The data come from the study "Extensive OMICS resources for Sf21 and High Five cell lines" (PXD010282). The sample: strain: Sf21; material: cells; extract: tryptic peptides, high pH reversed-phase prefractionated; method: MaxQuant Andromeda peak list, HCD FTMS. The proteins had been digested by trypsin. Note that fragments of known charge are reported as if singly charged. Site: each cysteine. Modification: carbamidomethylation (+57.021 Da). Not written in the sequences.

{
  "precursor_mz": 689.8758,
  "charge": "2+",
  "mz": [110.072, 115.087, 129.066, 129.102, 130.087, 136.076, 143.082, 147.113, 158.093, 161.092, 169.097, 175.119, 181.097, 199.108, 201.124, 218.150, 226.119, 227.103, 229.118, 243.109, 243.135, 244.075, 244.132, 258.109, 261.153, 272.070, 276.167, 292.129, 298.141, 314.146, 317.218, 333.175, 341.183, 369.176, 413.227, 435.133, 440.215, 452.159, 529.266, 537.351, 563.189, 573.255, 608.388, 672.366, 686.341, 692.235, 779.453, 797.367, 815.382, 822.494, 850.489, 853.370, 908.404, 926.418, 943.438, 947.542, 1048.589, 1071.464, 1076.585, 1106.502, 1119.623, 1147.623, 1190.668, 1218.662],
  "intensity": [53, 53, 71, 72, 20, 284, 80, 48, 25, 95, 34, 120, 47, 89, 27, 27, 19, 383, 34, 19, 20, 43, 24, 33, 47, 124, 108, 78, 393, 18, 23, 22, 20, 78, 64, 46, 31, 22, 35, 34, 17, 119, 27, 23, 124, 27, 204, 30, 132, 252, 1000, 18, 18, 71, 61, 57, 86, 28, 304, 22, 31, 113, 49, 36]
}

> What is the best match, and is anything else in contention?
- RPALVAGGGAPEAAAA [99%]

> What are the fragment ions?
- 143.082: y2-18
- 161.092: y2
- 226.119: int. GAP
- 243.109: int. AGGG
- 298.141: int. APE
- 369.176: int. APEA
- 440.215: int. PEAAA
- 529.266: y6
- 537.351: b5
- 608.388: b6
- 779.453: b9
- 822.494: a10
- 850.489: b10
- 947.542: b11
- 1048.589: a12
- 1076.585: b12
- 1119.623: a13
- 1147.623: b13
- 1190.668: a14
- 1218.662: b14

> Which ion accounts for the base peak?
The ion b10 accounts for m/z 850.489: the first 10 residues (RPALVAGGGA), charge 1+.

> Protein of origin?
T-complex protein 1 subunit delta (LOC118281587, A0A2H1V5C0, Spodoptera frugiperda), residues 414 to 429.

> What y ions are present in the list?
y2 and y6.